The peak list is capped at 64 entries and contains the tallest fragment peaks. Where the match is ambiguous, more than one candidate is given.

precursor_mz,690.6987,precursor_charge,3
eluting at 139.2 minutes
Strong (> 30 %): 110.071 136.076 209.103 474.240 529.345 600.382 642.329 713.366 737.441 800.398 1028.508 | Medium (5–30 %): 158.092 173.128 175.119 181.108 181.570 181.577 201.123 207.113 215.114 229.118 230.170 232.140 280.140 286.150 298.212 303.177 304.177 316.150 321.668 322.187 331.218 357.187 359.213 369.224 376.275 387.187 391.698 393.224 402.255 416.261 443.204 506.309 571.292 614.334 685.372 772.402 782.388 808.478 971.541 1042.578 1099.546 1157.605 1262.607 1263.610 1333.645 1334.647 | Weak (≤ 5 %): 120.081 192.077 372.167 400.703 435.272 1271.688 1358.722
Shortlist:
  (tmt)-EDPAASLDAYAHALLAGR (99%)
Molecular formula: C88[13C]4H145N24[15N]O29; Error: -0.1 ppm; Cleavages seen: 17 of 17; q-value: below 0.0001; Order not fixed by the main ion series: none
Interpreted peaks: 110.071 H immonium; 136.076 Y immonium; 158.092 y(1)-NH3; 173.128 internal-SL-CO; 175.119 y(1); 181.108 internal-AH-CO; 201.123 internal-SL; 209.103 internal-AH; 215.114 y(2)-NH3; 229.118 internal-LD; 230.170 cleaved tag; 232.140 y(2); 280.140 internal-AHA; 286.150 y(3)-NH3; 298.212 internal-ALL; 303.177 y(3); 316.150 internal-SLD; 322.187 internal-HAL; 331.218 a(1); 359.213 b(1); 369.224 y(7)^2+; 372.167 internal-YAH; 387.187 internal-ASLD; 393.224 internal-AHAL; 416.261 y(4); 435.272 internal-HALL; 443.204 internal-AYAH; 474.240 b(2); 529.345 y(5); 571.292 b(3); 600.382 y(6); 614.334 a(4); 642.329 b(4); 685.372 a(5); 713.366 b(5); 737.441 y(7); 772.402 a(6); 782.388 b(6)-H2O; 800.398 b(6); 808.478 y(8); 971.541 y(9); 1028.508 b(8); 1042.578 y(10); 1099.546 b(9); 1157.605 y(11); 1262.607 b(10); 1263.610 b(10) 13C; 1333.645 b(11); 1334.647 b(11) 13C

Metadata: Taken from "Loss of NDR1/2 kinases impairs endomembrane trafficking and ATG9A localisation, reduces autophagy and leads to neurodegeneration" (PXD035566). Derived from Mus musculus. The sample: strain: C57BL/6J background; material: hippocampus; time: postnatal day 20; extract: total proteome (phospho-enrichment flow-through), high-pH reversed-phase fraction; tmt mix: 5 control and 5 Ndr1/2 double knockout hippocampi; fraction: high-pH fraction 4. The proteins were cleaved with trypsin. Mass spectrometer Orbitrap Eclipse, fragmentation HCD.